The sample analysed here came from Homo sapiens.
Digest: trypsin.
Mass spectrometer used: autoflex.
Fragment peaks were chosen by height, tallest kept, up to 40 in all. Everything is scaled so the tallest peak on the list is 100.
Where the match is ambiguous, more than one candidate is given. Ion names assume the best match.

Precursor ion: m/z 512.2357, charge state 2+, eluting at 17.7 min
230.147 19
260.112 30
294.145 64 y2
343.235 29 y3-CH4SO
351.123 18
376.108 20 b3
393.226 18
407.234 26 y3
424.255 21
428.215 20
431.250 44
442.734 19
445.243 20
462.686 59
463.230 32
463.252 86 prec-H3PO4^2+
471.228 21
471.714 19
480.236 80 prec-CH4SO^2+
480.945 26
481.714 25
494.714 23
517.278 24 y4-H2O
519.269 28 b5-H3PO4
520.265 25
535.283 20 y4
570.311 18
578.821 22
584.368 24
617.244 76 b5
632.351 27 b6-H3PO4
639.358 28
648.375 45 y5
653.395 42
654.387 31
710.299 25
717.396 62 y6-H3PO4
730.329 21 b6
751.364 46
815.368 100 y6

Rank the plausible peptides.
AHS(ph)IQIM(ox)K
Confidence in the match: 99%